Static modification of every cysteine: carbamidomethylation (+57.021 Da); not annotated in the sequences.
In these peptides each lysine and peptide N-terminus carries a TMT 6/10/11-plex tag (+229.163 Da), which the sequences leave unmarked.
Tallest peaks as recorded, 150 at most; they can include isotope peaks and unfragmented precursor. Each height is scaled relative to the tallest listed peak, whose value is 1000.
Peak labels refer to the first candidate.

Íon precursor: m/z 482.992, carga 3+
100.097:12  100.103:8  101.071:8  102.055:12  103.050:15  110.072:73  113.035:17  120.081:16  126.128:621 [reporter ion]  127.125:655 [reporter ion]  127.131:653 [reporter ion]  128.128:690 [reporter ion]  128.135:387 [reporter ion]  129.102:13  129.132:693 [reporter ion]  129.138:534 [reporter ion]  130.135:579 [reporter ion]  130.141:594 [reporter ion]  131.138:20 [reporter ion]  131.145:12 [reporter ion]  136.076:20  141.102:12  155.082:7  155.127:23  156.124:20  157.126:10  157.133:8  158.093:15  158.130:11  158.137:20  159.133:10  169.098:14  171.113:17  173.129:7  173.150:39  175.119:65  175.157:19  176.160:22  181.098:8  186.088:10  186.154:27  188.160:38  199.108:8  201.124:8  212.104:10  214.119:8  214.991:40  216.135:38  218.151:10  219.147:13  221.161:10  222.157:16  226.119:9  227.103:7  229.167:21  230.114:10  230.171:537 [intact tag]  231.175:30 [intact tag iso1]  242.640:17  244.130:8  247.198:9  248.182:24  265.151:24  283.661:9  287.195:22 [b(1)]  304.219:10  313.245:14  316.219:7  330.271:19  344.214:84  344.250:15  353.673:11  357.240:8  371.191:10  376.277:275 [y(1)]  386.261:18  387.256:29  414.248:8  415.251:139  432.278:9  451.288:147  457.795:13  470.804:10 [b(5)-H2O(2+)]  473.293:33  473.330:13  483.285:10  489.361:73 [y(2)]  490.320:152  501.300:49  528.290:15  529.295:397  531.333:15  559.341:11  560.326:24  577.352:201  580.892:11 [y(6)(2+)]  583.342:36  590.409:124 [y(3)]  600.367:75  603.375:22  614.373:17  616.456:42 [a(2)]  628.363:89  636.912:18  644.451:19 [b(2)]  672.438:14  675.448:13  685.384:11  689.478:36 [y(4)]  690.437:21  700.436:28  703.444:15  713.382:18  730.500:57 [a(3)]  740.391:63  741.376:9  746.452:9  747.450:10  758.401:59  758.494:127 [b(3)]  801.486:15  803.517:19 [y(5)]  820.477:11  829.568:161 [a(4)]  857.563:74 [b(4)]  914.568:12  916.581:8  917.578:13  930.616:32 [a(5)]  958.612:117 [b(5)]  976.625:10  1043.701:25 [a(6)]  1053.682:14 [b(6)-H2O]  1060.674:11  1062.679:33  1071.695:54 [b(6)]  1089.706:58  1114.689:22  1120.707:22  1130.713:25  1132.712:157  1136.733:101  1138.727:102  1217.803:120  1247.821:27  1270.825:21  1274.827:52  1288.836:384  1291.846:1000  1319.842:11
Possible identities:
#1 GKNVTLK - 99%
Calculated mass: 1445.9538 Da
Share of listed intensity explained: 59%
Bond coverage: 6 of 6
Order not shown by the fragments: none

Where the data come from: The analysed material came from Homo sapiens. The sample: strain: iPSC line with NKX2-1 GFP and SFTPC tdTomato reporters; material: iPSC-derived alveolar epithelial type 2 cells; genotype: doxycycline-inducible KRAS G12D in AAVS1; extract: whole proteome; tmt mix: doxycycline vs vehicle. The digesting enzyme was trypsin. Instrument of acquisition: Q Exactive HF-X. Multiply charged fragments may be listed at their singly charged m/z, since the data were charge-deconvoluted.